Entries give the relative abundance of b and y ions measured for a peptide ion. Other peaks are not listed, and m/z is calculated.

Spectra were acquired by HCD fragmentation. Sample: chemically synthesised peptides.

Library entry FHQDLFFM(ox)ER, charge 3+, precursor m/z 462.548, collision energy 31
175.12	19	y1
264.61	7	b4++
285.13	51	b2
299.64	18	y4++
304.16	18	y2
373.17	5	y5++
413.19	17	b3
451.20	54	y3
528.22	85	b4
598.27	100	y4
606.26	1	b9++
641.30	65	b5
745.33	26	y5
788.37	16	b6
935.44	1	b7

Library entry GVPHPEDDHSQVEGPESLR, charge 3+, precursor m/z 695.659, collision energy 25
157.10	4	b2
391.21	11	b4
492.71	4	b9++
536.23	4	b10++
600.26	11	b11++
601.33	4	y5
649.79	14	b12++
658.35	14	y6
677.32	16	y12++
714.31	11	b13++
732.33	4	b7
742.82	4	b14++
787.39	18	y7
847.88	100	y15++
886.46	11	y8
916.41	9	y16++
955.93	2	b18++
964.94	19	y17++
984.42	4	b9
1014.52	4	y9
1101.55	4	y10

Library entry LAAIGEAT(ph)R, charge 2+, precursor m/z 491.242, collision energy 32
175.12	12	y1
185.13	100	b2
256.17	70	b3
363.66	4	y6++
369.25	2	b4
427.17	3	y3
556.21	3	y4
613.23	69	y5
726.32	21	y6
797.36	33	y7
868.39	15	y8

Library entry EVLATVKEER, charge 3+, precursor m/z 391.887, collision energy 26
175.12	2	y1
229.12	2	b2
281.15	4	y4++
304.16	6	y2
330.69	8	y5++
381.21	44	y6++
416.73	100	y7++
433.20	8	y3
473.27	80	y8++
522.81	3	y9++
561.30	17	y4
660.37	6	y5
761.42	6	y6
832.45	2	y7

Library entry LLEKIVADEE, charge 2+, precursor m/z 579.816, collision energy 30
148.06	100	y1
227.18	55	b2
277.10	21	y2
356.22	11	b3
384.25	11	b7++
392.13	13	y3
441.77	10	b8++
463.17	14	y4
484.31	23	b4
562.24	11	y5
597.40	32	b5
675.32	4	y6
696.47	36	b6
803.41	13	y7
882.53	46	b8
932.46	50	y8
1011.57	19	b9
1045.54	15	y9

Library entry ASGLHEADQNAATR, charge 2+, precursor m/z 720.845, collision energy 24
175.12	8	y1
216.10	7	b3
276.17	4	y2
329.18	7	b4
347.20	9	y3
418.24	3	y4
466.24	42	b5
532.28	8	y5
556.76	100	y10++
583.27	4	b12++
595.28	43	b6
613.30	13	y11++
641.81	45	y12++
660.34	39	y6
666.32	18	b7
685.33	25	y13++
775.37	25	y7
781.35	32	b8
846.41	61	y8
909.41	3	b9
975.45	68	y9
1023.45	2	b10
1094.49	8	b11
1112.51	32	y10
1165.52	9	b12
1266.57	4	b13

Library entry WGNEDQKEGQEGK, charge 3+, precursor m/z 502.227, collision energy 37
147.11	29	y1
204.13	100	y2
244.11	5	b2
333.18	35	y3
358.15	3	b3
388.20	12	y7++
452.23	7	y8++
461.24	7	y4
509.74	10	y9++
518.26	93	y5
574.26	9	y10++
602.22	8	b5
631.29	12	y11++
647.30	99	y6
659.80	40	y12++
775.39	45	y7
858.37	2	b7
903.45	9	y8
1018.48	18	y9
1147.52	6	y10

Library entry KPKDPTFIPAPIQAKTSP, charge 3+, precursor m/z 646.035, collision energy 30
116.07	36	y1
203.10	10	y2
226.15	6	b2
304.15	2	y3
334.19	2	b6++
354.25	2	b3
407.73	29	b7++
421.24	100	y8++
432.25	8	y4
456.76	12	y9++
464.27	41	b8++
469.28	7	b4
503.28	13	y5
505.29	67	y10++
512.79	18	b9++
548.31	24	b10++
561.83	6	y11++
596.84	3	b11++
631.34	22	y6
667.38	5	b6
744.43	8	y7
814.45	55	b7
841.48	60	y8
911.02	7	b17++
912.51	16	y9
927.53	98	b8
1009.57	62	y10
1095.62	27	b10

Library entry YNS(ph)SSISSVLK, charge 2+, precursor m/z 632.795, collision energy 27
147.11	39	y1
260.20	40	y2
278.11	100	b2
359.27	12	y3
445.11	23	b3
446.30	24	y4
533.33	91	y5
551.26	35	y10++
619.18	3	b5
646.41	47	y6
733.45	73	y7
820.48	60	y8
987.48	93	y9
1101.52	30	y10
1118.48	3	b10

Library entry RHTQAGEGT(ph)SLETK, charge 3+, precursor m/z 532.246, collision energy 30
147.11	18	y1
189.11	7	y3++
198.11	6	b3++
248.16	40	y2
262.14	100	b4++
294.17	45	b2
297.66	60	b5++
326.17	47	b6++
377.20	36	y3
390.69	49	b7++
395.21	23	b3
419.20	25	b8++
490.29	15	y4
501.21	8	y9++
523.27	46	b4
536.73	5	y10++
577.32	40	y5
594.31	30	b5
600.76	5	y11++
651.33	30	b6
674.29	3	b12++
780.37	17	b7
815.35	23	y7
837.40	8	b8
944.40	7	y8
1001.42	32	y9
1072.46	22	y10

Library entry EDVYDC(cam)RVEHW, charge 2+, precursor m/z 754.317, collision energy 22
205.10	6	y1
245.08	11	b2
342.16	33	y2
344.15	17	b3
471.20	11	y3
582.75	11	y8++
622.24	11	b5
632.28	67	y9++
652.27	100	b10++
689.80	11	y10++
886.40	22	y6
1001.43	11	y7
1037.44	11	b8
1164.49	11	y8
1166.48	39	b9
1303.54	11	b10

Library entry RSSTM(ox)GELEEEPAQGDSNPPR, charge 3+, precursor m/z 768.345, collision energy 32
175.12	10	y1
244.14	2	b2
272.17	7	y2
318.64	2	b6++
369.22	51	y3
383.16	8	b7++
432.22	4	b4
435.71	5	y8++
439.71	7	b8++
483.27	7	y4
504.23	8	b9++
519.75	52	y10++
568.75	3	b10++
570.30	32	y5
579.26	13	b5
584.27	6	y11++
633.27	4	b11++
636.28	5	b6
685.33	11	y6
742.35	76	y7
765.32	48	b7
870.41	46	y8
878.40	33	b8
941.44	27	y9
1007.45	33	b9
1038.50	100	y10
1136.49	25	b10
1167.54	7	y11
1265.53	50	b11
1296.58	5	y12
1433.62	5	b13

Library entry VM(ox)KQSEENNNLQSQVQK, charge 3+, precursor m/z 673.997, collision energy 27
147.11	23	y1
247.11	16	b2
275.17	20	y2
359.20	3	y6++
374.24	14	y3
415.74	5	y7++
481.72	4	b8++
502.30	9	y4
538.74	13	b9++
589.33	76	y5
595.76	29	b10++
652.30	25	b11++
716.33	9	b12++
717.39	100	y6
759.85	4	b13++
830.47	41	y7
873.41	3	b15++
887.44	22	y15++
960.96	4	y16++
962.42	11	b8
1058.56	13	y9
1076.47	11	b9
1190.51	5	b10
1303.59	5	b11

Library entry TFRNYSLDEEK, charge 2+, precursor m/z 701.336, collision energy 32
147.11	52	y1
249.12	5	b2
276.16	44	y2
385.19	4	b6++
405.20	20	y3
499.24	15	b8++
519.27	5	b4
520.22	21	y4
563.76	4	b9++
577.28	5	y9++
633.31	6	y5
650.81	5	y10++
682.33	10	b5
720.34	6	y6
769.36	15	b6
882.45	24	b7
997.47	100	b8
1126.52	66	b9
1255.56	50	b10